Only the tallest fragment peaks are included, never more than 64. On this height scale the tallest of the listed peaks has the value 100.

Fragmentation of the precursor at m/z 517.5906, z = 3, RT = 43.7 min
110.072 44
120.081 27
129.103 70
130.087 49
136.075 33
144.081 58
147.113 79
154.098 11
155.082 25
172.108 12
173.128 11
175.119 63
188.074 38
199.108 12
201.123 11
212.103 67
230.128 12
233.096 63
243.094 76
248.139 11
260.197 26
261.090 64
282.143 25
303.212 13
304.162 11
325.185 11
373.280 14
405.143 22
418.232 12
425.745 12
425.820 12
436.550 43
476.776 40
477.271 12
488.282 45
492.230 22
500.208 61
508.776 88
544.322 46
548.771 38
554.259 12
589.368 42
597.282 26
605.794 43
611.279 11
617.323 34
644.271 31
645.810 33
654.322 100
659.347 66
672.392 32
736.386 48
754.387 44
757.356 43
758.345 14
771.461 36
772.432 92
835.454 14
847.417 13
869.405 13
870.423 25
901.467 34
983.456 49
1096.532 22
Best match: SGVPNLNDHEAIER, probability 99%
PTMs: none
Elemental formula: C64H103N21O24
Monoisotopic mass: 1549.7485 Da
Intensity explained: 29%
Cleavages seen: 10 of 13
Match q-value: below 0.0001
Observed mass: 1549.750 Da
Identified fragments: 110.072 immonium H | 175.119 y1 | 304.162 y2 | 325.185 int PNL | 436.550 y11³⁺ | 488.282 y4 | 492.230 y8²⁺ | 548.771 y9²⁺ | 554.259 int PNLND | 597.282 y10-NH3²⁺ | 605.794 y10²⁺ | 617.323 y5 | 645.810 y11-NH3²⁺ | 654.322 y11²⁺ | 754.387 y6 | 869.405 y7 | 983.456 y8 | 1096.532 y9

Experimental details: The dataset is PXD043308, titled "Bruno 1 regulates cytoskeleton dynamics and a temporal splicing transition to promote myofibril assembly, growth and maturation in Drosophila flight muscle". The sample derives from Drosophila melanogaster. The sample: material: flight muscle. The sample was digested using trypsin. MS2 spectra: HCD, acquired on Q Exactive HF.